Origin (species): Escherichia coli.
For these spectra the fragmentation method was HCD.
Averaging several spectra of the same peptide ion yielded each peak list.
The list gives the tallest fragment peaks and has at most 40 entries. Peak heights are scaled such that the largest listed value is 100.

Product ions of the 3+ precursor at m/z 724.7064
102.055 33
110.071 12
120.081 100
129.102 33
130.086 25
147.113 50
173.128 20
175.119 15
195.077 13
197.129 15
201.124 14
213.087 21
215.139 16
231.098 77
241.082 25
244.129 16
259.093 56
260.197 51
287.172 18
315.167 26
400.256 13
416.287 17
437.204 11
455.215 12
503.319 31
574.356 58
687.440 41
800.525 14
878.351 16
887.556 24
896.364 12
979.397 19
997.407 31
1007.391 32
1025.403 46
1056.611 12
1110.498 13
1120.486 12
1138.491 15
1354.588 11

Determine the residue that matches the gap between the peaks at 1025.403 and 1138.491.
Here the gap is 113.088, a match for leucine or isoleucine (L/I) with its residue mass of 113.084.

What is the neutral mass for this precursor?
With 1.00728 as the proton mass, (m/z − 1.00728) × 3 = 2171.097 Da.

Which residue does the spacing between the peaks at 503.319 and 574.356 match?
The residue mass of alanine (A) is 71.037, which matches the gap of 71.037.

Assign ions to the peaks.
a1 at 102.055 | imm. F at 120.081 | y1-H2O at 129.102 | y1-NH3 at 130.086 | y1 at 147.113 | SL-CO internal at 173.128 | LT-H2O internal at 197.129 | SL internal at 201.124 | LT internal at 215.139 | a2 at 231.098 | b2-H2O at 241.082 | SGV internal at 244.129 | b2 at 259.093 | y2 at 260.197 | ASGV internal at 315.167 | y4 at 416.287 | b4-H2O at 455.215 | y5 at 503.319 | y6 at 574.356 | y7 at 687.440 | y8 at 800.525 | y9 at 887.556 | a9 at 997.407 | b9-H2O at 1007.391 | b9 at 1025.403 | a10 at 1110.498 | b10-H2O at 1120.486 | b10 at 1138.491 | b12-H2O at 1354.588

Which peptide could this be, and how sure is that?
EELTEASNELFSLIASGVIK + a sodium ion in place of a proton (+21.982 Da) (site open) 99%